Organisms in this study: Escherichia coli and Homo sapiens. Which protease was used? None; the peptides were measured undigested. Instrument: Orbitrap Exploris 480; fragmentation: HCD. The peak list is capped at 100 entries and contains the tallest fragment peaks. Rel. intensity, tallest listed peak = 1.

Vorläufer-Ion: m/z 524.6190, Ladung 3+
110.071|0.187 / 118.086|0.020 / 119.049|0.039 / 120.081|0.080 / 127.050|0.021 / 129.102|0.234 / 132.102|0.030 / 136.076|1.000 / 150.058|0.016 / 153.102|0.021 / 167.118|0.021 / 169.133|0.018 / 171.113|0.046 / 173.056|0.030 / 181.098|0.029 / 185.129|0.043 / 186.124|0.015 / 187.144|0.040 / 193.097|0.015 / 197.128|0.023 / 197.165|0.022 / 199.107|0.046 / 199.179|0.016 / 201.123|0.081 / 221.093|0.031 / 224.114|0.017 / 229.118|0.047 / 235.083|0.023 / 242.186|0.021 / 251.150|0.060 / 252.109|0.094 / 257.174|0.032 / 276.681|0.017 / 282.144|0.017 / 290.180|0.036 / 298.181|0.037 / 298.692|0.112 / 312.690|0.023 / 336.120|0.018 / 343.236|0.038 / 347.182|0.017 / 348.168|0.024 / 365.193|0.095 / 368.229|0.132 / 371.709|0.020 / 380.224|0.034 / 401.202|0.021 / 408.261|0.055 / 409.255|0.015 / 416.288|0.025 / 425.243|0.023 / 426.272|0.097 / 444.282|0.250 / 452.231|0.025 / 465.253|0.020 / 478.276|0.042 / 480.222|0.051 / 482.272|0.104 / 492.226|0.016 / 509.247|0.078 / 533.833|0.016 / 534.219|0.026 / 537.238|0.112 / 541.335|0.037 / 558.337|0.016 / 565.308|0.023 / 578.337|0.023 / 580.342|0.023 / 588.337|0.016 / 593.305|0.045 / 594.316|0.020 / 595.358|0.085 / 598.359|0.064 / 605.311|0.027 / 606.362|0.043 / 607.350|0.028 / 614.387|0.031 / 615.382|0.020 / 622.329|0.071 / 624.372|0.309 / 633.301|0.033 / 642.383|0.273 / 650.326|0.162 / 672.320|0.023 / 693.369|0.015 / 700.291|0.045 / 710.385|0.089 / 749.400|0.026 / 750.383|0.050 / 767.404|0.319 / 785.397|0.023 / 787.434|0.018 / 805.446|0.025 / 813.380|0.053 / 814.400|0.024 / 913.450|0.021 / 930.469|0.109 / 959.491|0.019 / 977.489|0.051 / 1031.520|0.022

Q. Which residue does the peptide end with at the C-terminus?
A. Valine, written V.

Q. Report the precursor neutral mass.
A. Neutral mass = 3 × (m/z − 1.00728) = 1570.835 Da.

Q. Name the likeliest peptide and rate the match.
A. KLTTPTYGDLNHLV (very high)

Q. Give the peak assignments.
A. 110.071 H immonium; 118.086 y1; 136.076 Y immonium; 171.113 internal-TP-CO; 173.056 internal-GD; 181.098 internal-TP-H2O; 193.097 internal-YG-CO; 199.107 internal-TP; 201.123 internal-DL-CO; 221.093 internal-YG; 224.114 internal-NH-CO; 229.118 internal-DL; 242.186 b2; 251.150 internal-HL; 252.109 internal-NH; 298.181 y5^2; 312.690 b6-H2O^2; 336.120 internal-YGD; 343.236 b3; 347.182 y6-NH3^2; 365.193 internal-LNH; 368.229 y3; 401.202 internal-TTPT; 416.288 a4; 426.272 b4-H2O; 444.282 b4; 478.276 internal-LNHL; 480.222 internal-DLNH; 482.272 y4; 534.219 internal-PTYGD; 541.335 b5; 595.358 y5; 614.387 a6; 624.372 b6-H2O; 642.383 b6; 710.385 y6; 749.400 y7-H2O; 750.383 y7-NH3; 767.404 y7; 787.434 b7-H2O; 805.446 b7; 913.450 y8-NH3; 930.469 y8; 959.491 b9-H2O; 977.489 b9; 1031.520 y9